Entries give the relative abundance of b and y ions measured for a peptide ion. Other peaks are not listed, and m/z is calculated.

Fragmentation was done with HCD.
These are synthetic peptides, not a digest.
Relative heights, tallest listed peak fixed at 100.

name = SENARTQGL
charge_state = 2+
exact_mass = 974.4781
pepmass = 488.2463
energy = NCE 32
|Peak|m/z (Th)|Intensity|ion|
|---:|---:|---:|---:|
|1|132.10|10|y(1)|
|2|189.12|13|y(2)|
|3|217.08|28|b(2)|
|4|317.18|1|y(3)|
|5|330.16|1|b(6)++|
|6|331.12|4|b(3)|
|7|402.16|1|b(4)|
|8|418.23|1|y(4)|
|9|422.70|1|b(8)++|
|10|558.26|5|b(5)|
|11|574.33|12|y(5)|
|12|645.37|22|y(6)|
|13|659.31|4|b(6)|
|14|759.41|100|y(7)|
|15|787.37|14|b(7)|
|16|844.39|9|b(8)|
|17|888.45|3|y(8)|
//

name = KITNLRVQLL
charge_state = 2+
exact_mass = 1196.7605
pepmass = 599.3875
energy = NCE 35
|Peak|m/z (Th)|Intensity|ion|
|---:|---:|---:|---:|
|1|132.10|5|y(1)|
|2|242.19|10|b(2)|
|3|245.19|6|y(2)|
|4|343.23|3|b(3)|
|5|363.73|2|b(6)++|
|6|373.24|1|y(3)|
|7|413.27|2|b(7)++|
|8|457.28|1|b(4)|
|9|472.31|1|y(4)|
|10|477.30|12|b(8)++|
|11|533.84|8|b(9)++|
|12|570.36|1|b(5)|
|13|628.41|8|y(5)|
|14|726.46|3|b(6)|
|15|741.50|7|y(6)|
|16|855.54|15|y(7)|
|17|953.59|5|b(8)|
|18|956.59|100|y(8)|
|19|1066.67|1|b(9)|
|20|1069.67|31|y(9)|
//

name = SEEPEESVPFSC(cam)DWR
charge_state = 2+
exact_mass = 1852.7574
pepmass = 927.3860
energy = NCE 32
|Peak|m/z (Th)|Intensity|ion|
|---:|---:|---:|---:|
|1|175.12|3|y(1)|
|2|217.08|12|b(2)|
|3|346.12|5|b(3)|
|4|361.20|22|y(2)|
|5|443.18|9|b(4)|
|6|476.23|1|y(3)|
|7|484.21|2|y(7)++|
|8|533.74|1|y(8)++|
|9|572.22|2|b(5)|
|10|636.26|2|y(4)|
|11|701.26|2|b(6)|
|12|723.29|5|y(5)|
|13|754.83|5|y(12)++|
|14|788.29|2|b(7)|
|15|819.35|1|y(13)++|
|16|870.36|3|y(6)|
|17|887.36|2|b(8)|
|18|967.41|100|y(7)|
|19|1066.48|8|y(8)|
|20|1153.51|13|y(9)|
|21|1282.55|6|y(10)|
|22|1411.59|3|y(11)|
|23|1508.65|8|y(12)|
|24|1637.69|1|y(13)|
//

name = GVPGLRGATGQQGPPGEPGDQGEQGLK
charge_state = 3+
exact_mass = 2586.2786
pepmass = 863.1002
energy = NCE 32
|Peak|m/z (Th)|Intensity|ion|
|---:|---:|---:|---:|
|1|147.11|7|y(1)|
|2|157.10|5|b(2)|
|3|445.28|7|y(4)|
|4|497.78|5|b(11)++|
|5|514.75|23|y(10)++|
|6|590.32|22|b(13)++|
|7|631.34|10|y(6)|
|8|656.31|12|y(13)++|
|9|704.84|78|y(14)++|
|10|708.42|7|b(8)|
|11|715.88|7|b(16)++|
|12|733.35|9|y(15)++|
|13|759.40|14|y(7)|
|14|931.45|11|y(9)|
|15|994.54|26|b(11)|
|16|1028.50|100|y(10)|
|17|1122.60|25|b(12)|
|18|1157.54|6|y(11)|
|19|1179.62|57|b(13)|
|20|1214.56|11|y(12)|
|21|1311.62|37|y(13)|
|22|1408.67|13|y(14)|
|23|1465.69|9|y(15)|
//

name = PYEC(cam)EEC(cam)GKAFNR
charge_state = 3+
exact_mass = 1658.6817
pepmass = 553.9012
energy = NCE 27
|Peak|m/z (Th)|Intensity|ion|
|---:|---:|---:|---:|
|1|175.12|6|y(1)|
|2|261.12|19|b(2)|
|3|390.17|8|b(3)|
|4|426.71|7|y(7)++|
|5|436.23|5|y(3)|
|6|491.23|6|y(8)++|
|7|507.27|10|y(4)|
|8|555.75|5|y(9)++|
|9|635.77|24|y(10)++|
|10|679.24|5|b(5)|
|11|692.38|8|y(6)|
|12|700.29|100|y(11)++|
|13|781.82|81|y(12)++|
|14|808.28|4|b(6)|
//

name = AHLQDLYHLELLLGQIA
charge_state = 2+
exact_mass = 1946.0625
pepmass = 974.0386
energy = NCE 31
|Peak|m/z (Th)|Intensity|ion|
|---:|---:|---:|---:|
|1|203.14|6|y(2)|
|2|209.10|31|b(2)|
|3|322.19|13|b(3)|
|4|331.20|2|y(3)|
|5|388.22|1|y(4)|
|6|450.25|3|b(4)|
|7|489.74|12|b(8)++|
|8|501.30|1|y(5)|
|9|546.29|10|b(9)++|
|10|565.27|6|b(5)|
|11|610.81|82|b(10)++|
|12|614.39|1|y(6)|
|13|667.35|100|b(11)++|
|14|678.36|8|b(6)|
|15|723.89|39|b(12)++|
|16|780.43|13|b(13)++|
|17|808.94|9|b(14)++|
|18|841.42|10|b(7)|
|19|872.97|8|b(15)++|
|20|929.51|2|b(16)++|
|21|978.48|10|b(8)|
|22|1091.56|9|b(9)|
|23|1106.66|1|y(10)|
|24|1220.61|17|b(10)|
|25|1333.69|17|b(11)|
|26|1446.77|13|b(12)|
|27|1559.86|5|b(13)|
|28|1616.88|4|b(14)|
|29|1625.89|1|y(14)|
|30|1738.97|1|y(15)|
|31|1744.94|2|b(15)|
//

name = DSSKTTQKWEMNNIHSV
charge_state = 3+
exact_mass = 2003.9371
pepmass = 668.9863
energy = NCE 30
|Peak|m/z (Th)|Intensity|ion|
|---:|---:|---:|---:|
|1|118.09|18|y(1)|
|2|203.07|21|b(2)|
|3|205.12|51|y(2)|
|4|342.18|100|y(3)|
|5|418.19|11|b(4)|
|6|455.26|10|y(4)|
|7|519.24|14|b(5)|
|8|531.76|17|b(9)++|
|9|565.26|6|y(9)++|
|10|569.30|10|y(5)|
|11|596.29|35|b(10)++|
|12|620.29|23|b(6)|
|13|629.31|16|y(10)++|
|14|661.81|10|b(11)++|
|15|683.35|27|y(6)|
|16|743.86|11|y(12)++|
|17|748.35|34|b(7)|
|18|775.85|37|b(13)++|
|19|794.38|47|y(13)++|
|20|814.39|52|y(7)|
|21|832.39|38|b(14)++|
|22|858.43|18|y(14)++|
|23|876.44|39|b(8)|
|24|943.43|53|y(8)|
|25|944.44|22|b(16)++|
|26|1062.52|8|b(9)|
|27|1129.51|23|y(9)|
//

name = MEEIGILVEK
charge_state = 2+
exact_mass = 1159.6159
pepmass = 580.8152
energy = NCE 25
|Peak|m/z (Th)|Intensity|ion|
|---:|---:|---:|---:|
|1|147.11|7|y(1)|
|2|261.09|85|b(2)|
|3|276.16|9|y(2)|
|4|375.22|10|y(3)|
|5|386.25|2|y(7)++|
|6|390.13|61|b(3)|
|7|450.77|1|y(8)++|
|8|488.31|22|y(4)|
|9|503.22|13|b(4)|
|10|515.29|2|y(9)++|
|11|560.24|4|b(5)|
|12|601.39|7|y(5)|
|13|658.41|85|y(6)|
|14|673.32|4|b(6)|
|15|771.50|45|y(7)|
|16|786.41|3|b(7)|
|17|885.48|2|b(8)|
|18|900.54|100|y(8)|
|19|1014.52|1|b(9)|
|20|1029.58|36|y(9)|
//

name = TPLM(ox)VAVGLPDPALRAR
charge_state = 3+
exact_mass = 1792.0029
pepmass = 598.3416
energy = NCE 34
|Peak|m/z (Th)|Intensity|ion|
|---:|---:|---:|---:|
|1|175.12|2|y(1)|
|2|199.11|6|b(2)|
|3|246.16|1|y(2)|
|4|258.17|1|y(4)++|
|5|293.69|1|y(5)++|
|6|312.19|6|b(3)|
|7|342.22|100|y(6)++|
|8|399.73|1|y(7)++|
|9|402.26|1|y(3)|
|10|448.26|7|y(8)++|
|11|459.23|7|b(4)|
|12|504.80|1|y(9)++|
|13|515.34|1|y(4)|
|14|533.31|12|y(10)++|
|15|558.30|3|b(5)|
|16|582.85|10|y(11)++|
|17|618.36|21|y(12)++|
|18|629.33|3|b(6)|
|19|667.90|17|y(13)++|
|20|683.43|16|y(6)|
|21|728.40|1|b(7)|
|22|741.42|8|y(14)++|
|23|785.42|1|b(8)|
|24|797.96|4|y(15)++|
|25|798.46|4|y(7)|
|26|846.48|1|y(16)++|
|27|895.51|3|y(8)|
|28|898.51|1|b(9)|
|29|1065.62|1|y(10)|
|30|1110.59|1|b(11)|
|31|1164.68|1|y(11)|
//

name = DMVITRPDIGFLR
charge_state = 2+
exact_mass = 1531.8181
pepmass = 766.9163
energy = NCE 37
|Peak|m/z (Th)|Intensity|ion|
|---:|---:|---:|---:|
|1|175.12|89|y(1)|
|2|247.07|68|b(2)|
|3|288.20|6|y(2)|
|4|346.14|44|b(3)|
|5|459.23|3|b(4)|
|6|492.29|6|y(4)|
|7|537.81|5|y(9)++|
|8|605.38|100|y(5)|
|9|709.40|75|y(12)++|
|10|716.38|13|b(6)|
|11|813.43|18|b(7)|
|12|817.46|56|y(7)|
|13|928.46|76|b(8)|
|14|1041.54|6|b(9)|
|15|1098.56|15|b(10)|
|16|1245.63|17|b(11)|
|17|1358.71|5|b(12)|
//